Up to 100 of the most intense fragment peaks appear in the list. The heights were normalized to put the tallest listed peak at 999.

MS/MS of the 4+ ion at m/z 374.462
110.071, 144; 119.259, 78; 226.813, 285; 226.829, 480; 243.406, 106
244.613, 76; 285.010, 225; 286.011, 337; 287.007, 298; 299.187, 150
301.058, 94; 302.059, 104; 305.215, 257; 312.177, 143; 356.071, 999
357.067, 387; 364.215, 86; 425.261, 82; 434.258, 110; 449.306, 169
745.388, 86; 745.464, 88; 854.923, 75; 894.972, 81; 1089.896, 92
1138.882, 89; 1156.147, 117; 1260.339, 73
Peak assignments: 312.177 is y2, 425.261 is y3, 434.258 is b1, 364.215 is b3++, 110.071 is Imm-H, 305.215 is cleaved tag
Proposed sequence: [+304.2071]-EHRPVM[+15.9949]LHR
ID confidence: 90%
Modifications: a TMTpro tag on the N-terminus and oxidation on M6 | Calculated monoisotopic mass: 1493.8210 Da | Share of listed intensity explained: 15% | Bond coverage: 4 of 8 | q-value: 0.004 | Source protein: Threonine--tRNA ligase (thrS, Q6MML0) | Taxon: Bdellovibrio bacteriovorus | Measured neutral mass: 1493.819 Da

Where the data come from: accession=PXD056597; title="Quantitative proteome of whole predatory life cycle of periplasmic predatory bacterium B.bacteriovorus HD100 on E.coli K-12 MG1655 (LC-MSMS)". The sample was sourced from Bdellovibrio bacteriovorus HD100. The sample: strain: HD100 and K-12 MG1655; material: cell pellet; genotype: wild type; medium: Ca/HEPES buffer. Cleaved with trypsin. Acquisition was done on Orbitrap Fusion Lumos.